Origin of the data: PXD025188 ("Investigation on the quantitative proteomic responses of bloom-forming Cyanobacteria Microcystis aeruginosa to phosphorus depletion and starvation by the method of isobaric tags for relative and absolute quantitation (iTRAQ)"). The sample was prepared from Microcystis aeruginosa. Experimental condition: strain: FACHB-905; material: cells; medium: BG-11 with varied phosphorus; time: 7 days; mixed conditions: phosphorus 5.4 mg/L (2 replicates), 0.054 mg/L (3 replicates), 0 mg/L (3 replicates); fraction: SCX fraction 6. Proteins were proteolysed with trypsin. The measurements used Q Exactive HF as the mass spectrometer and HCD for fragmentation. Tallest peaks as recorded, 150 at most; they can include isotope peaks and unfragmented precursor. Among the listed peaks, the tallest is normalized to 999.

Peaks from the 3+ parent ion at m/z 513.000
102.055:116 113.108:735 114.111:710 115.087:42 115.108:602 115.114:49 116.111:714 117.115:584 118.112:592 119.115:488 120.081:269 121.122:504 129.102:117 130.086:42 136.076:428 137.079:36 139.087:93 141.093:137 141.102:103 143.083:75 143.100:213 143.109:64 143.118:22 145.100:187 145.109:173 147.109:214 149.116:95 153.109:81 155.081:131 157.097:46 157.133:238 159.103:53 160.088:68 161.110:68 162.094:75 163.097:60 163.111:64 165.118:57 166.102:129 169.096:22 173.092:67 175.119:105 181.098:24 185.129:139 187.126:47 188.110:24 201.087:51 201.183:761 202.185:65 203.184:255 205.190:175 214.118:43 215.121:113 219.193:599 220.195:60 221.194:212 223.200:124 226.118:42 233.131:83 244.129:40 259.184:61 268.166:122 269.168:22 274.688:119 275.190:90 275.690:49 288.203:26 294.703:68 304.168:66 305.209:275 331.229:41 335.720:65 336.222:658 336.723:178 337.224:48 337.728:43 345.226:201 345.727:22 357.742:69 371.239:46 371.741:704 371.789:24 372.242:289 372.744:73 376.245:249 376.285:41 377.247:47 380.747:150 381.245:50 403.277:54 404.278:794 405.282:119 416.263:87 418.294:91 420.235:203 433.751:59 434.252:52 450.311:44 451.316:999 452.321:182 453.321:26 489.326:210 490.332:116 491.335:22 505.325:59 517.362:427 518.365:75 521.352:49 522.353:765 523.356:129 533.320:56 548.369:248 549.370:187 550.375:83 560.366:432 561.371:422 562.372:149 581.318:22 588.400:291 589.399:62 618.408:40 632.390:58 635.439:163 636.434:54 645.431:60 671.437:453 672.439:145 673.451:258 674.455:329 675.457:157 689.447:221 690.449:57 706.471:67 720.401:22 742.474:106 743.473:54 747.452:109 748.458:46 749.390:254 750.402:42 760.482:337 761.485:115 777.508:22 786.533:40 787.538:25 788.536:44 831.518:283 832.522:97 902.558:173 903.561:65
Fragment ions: 451.32 = y1, 522.35 = y2, 635.44 = y3, 706.47 = y4, 777.51 = y5, 404.28 = b1, 517.36 = b2, 588.40 = b3, 689.45 = b4, 760.48 = b5, 831.52 = b6, 902.56 = b7, 505.33 = y2-NH3, 618.41 = y3-NH3, 345.23 = y4-NH3^2, 380.75 = y5-NH3^2, 416.26 = y6-NH3^2, 671.44 = b4-H2O, 742.47 = b5-H2O, 376.29 = a1, 214.12 = AAA internal, 226.12 = ATA-H2O internal, 244.13 = ATA internal, 305.21 = tag ion, 113.11 = reporter ion, 114.11 = reporter ion, 115.11 = reporter ion, 115.11 = reporter ion, 116.11 = reporter ion, 117.12 = reporter ion, 118.11 = reporter ion, 119.12 = reporter ion, 121.12 = reporter ion, 345.73 = y4-NH3^2 iso1, 381.25 = y5-NH3^2 iso1, 405.28 = b1 iso1, 452.32 = y1 iso1, 453.32 = y1 iso2, 518.37 = b2 iso1, 523.36 = y2 iso1, 589.40 = b3 iso1, 672.44 = b4-H2O iso1, 690.45 = b4 iso1, 743.47 = b5-H2O iso1, 761.49 = b5 iso1, 832.52 = b6 iso1, 903.56 = b7 iso1
Peptide call: (itraq8)-VIATAAALAK(itraq8), probability 0.99
Elemental formula: C56[13C]14H125N17[15N]2O18
Matched intensity: 47%
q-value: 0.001
Source protein: Large ribosomal subunit protein uL4 (rplD, B0JI02)
Protein positions: 194-203
Protein's organism: Microcystis aeruginosa
Measured neutral mass: 1535.978 Da